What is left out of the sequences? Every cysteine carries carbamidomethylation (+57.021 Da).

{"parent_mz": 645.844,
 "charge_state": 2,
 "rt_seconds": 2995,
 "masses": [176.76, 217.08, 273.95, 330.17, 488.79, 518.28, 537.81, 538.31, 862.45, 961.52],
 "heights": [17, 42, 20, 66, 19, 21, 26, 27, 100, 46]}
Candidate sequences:
1. TDLVSKEELEK (0.90)
Chemical formula: C55H95N13O22; Monoisotopic mass: 1289.6715 Da; Cleavages seen: 4 of 10; From protein: Cobalamin synthesis related protein CobW (cobW, O66539); Organism: Aquifex aeolicus; Observed mass: 1289.673 Da
Marked peaks: 862.45 (y7); 330.17 (b3); 961.52 (y8); 217.08 (b2); 537.81 (y9^2); 518.28 (y4)

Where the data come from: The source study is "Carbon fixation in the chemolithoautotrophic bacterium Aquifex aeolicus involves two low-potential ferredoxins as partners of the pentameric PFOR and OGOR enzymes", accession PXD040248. This one is from Aquifex aeolicus. Sample conditions: strain: VF5; material: cells; medium: SME mineral medium with H2/CO2 and thiosulfate; time: late exponential phase; extract: soluble fraction. Proteolytic enzyme: trypsin. Instrument: Q Exactive (fragmentation by HCD).